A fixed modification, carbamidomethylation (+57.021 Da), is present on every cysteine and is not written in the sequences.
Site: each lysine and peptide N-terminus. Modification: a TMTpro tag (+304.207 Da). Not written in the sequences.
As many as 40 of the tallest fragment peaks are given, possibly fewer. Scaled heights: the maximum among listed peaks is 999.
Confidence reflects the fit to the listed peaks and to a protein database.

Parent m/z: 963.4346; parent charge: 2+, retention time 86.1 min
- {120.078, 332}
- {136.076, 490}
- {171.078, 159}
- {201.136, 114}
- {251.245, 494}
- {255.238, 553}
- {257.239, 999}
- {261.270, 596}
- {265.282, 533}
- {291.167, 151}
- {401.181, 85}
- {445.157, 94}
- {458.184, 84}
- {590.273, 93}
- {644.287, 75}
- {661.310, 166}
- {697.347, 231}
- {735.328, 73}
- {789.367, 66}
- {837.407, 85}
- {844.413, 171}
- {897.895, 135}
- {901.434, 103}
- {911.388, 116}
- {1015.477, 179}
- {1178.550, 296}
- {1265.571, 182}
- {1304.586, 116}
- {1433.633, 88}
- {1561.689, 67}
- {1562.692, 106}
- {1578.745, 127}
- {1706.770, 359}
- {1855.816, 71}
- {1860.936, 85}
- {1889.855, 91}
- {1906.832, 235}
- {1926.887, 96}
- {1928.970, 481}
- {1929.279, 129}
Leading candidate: YNDFGNYSGQQQSN (prob. 0.99)
Mods: only the fixed ones
Molecular formula: C76[13C]7H117N21[15N]2O30
Explained intensity: 33%
Bond coverage: 7 of 13
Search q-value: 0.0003
Measured neutral mass: 1924.855 Da
Specificity: one end was not made by the enzyme
Stretches of unproven order: Y1-D3, G9-Q12, S13-N14
Fragment matches: {"F immonium": 120.078, "Y immonium": 136.076, "b3": 697.347, "b4": 844.413, "b5": 901.434, "y8": 911.388, "b6": 1015.477, "b7": 1178.550, "b8": 1265.571, "b9-H2O": 1304.586, "b10-NH3": 1433.633, "b11-NH3": 1561.689, "b11-NH3 13C": 1562.692, "b12": 1706.770}

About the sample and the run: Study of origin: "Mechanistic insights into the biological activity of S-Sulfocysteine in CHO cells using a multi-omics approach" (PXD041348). Sample species: Cricetulus griseus. Peptides were produced with trypsin as the protease. Instrument used: timsTOF Pro.